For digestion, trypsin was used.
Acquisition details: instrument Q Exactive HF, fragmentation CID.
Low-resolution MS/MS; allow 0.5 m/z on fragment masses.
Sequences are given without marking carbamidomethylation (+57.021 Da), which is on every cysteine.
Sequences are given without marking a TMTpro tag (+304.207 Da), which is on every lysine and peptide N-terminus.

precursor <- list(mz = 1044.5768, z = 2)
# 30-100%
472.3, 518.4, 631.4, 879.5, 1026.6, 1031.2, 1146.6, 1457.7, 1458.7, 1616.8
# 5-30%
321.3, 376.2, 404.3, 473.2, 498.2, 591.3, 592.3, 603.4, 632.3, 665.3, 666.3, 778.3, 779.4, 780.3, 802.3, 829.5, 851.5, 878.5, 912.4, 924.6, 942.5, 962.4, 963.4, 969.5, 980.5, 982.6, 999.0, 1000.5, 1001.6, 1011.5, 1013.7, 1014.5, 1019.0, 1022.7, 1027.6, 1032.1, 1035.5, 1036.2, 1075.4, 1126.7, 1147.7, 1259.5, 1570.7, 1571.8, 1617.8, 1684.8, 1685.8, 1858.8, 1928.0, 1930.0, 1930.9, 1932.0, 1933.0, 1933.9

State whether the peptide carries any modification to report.
No.

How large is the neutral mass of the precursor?
The expression (m/z − 1.00728) × 2 evaluates to 2087.139 Da.

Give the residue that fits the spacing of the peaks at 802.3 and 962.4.
gap=160.1; residue=cysteine (C) with carbamidomethylation; residue mass=160.0

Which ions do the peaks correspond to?
1457.7 is y13, 631.4 is b3, 1616.8 is b12, 472.3 is y4, 1146.6 is y10, 1458.7 is y13 isotope, 518.4 is b2, 1684.8 is y15, 404.3 is b1, 1570.7 is y14, 1013.7 is b7, 1075.4 is y9, 603.4 is a3, 829.5 is b5, 1147.7 is y10 isotope, 942.5 is b6, 962.4 is y8, 1617.8 is b12 isotope, 1035.5 is precursor-H2O++, 1014.5 is b7 isotope, 802.3 is y7, 1571.8 is y14 isotope, 1126.7 is b8, 924.6 is b6-H2O, 963.4 is y8 isotope, 376.2 is a1, 632.3 is b3 isotope, 1259.5 is y11, 473.2 is y4 isotope

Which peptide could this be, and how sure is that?
- VNLPTIALCNTDSPLR	0.99

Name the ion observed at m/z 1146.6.
The peak at m/z 1146.6 belongs to y10, i.e. the last 10 residues (ALCNTDSPLR), charge 1+.